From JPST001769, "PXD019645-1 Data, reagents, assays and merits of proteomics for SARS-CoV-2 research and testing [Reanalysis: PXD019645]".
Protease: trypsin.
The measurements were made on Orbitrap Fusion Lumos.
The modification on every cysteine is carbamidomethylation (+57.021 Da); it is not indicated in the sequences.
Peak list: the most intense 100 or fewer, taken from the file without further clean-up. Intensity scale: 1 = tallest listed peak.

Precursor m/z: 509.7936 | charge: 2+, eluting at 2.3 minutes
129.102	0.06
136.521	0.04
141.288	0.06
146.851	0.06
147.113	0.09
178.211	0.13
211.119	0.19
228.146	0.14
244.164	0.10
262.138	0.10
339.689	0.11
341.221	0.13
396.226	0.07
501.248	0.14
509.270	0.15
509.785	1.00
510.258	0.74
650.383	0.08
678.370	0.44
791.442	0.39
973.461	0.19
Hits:
* ARPPAQGPPK - 90%
Modifications: none | Calculated mass: 1017.5720 Da | Precursor error: +0.7 ppm | Matched intensity: 39% | Backbone bonds with an ion: 4 of 9 | Neutral mass: 1017.573 Da
Peaks accounted for: 147.11 is y1, 244.16 is y2, 341.22 is y3, 791.44 is y8, 396.23 is y8(2+), 228.15 is b2, 678.37 is b7, 339.69 is b7(2+), 129.10 is y1-H2O, 211.12 is b2-NH3